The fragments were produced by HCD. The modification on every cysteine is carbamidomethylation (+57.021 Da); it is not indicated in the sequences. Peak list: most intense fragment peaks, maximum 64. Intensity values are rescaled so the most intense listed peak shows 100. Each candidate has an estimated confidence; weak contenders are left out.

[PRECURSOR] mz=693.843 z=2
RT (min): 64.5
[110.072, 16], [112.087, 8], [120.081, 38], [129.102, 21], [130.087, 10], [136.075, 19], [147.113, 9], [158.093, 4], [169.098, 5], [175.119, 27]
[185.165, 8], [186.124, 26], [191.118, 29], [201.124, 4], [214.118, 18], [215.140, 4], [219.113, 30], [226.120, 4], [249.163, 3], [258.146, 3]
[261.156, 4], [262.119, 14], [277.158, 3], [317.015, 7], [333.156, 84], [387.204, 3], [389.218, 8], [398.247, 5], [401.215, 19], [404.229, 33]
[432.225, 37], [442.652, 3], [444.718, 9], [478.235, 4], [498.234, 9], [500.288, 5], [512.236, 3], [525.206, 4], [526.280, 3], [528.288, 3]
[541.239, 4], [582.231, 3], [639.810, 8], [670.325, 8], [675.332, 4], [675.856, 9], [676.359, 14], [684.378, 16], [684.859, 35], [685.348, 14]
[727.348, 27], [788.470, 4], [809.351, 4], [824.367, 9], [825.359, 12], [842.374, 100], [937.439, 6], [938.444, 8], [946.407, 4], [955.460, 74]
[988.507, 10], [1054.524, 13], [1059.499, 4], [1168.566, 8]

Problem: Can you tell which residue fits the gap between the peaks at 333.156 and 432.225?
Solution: The spacing comes out at 99.069. That corresponds to valine (V), residue mass 99.068.

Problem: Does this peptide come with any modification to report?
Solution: Yes, modified as follows: deamidation on N6.

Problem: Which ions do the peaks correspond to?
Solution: 147.11 [y1 +K], 261.16 [y2 +N], 389.22 [y4 +AG], 526.28 [y5 +H], 670.33 [y7 +GS], 727.35 [y8 +G], 842.37 [y9 +N[+0.9840]], 955.46 [y10 +I], 478.24 [y10^2], 1054.52 [y11 +V], 1168.57 [y12 +N], 219.11 [b2 +AF], 333.16 [b3 +N], 432.23 [b4 +V], 129.10 [y1-H2O], 130.09 [y1-NH3], 824.37 [y9-H2O], 825.36 [y9-NH3], 937.44 [y10-H2O], 938.44 [y10-NH3], 528.29 [b5-NH3], 191.12 [a2], 404.23 [a4], 186.12 [int. NV-CO], 214.12 [int. NV], 262.12 [int. FN], 110.07 [Imm-H], 120.08 [Imm-F]

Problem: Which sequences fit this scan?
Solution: AFNVIN[+0.9840]GGSHAGNK - firm, 99%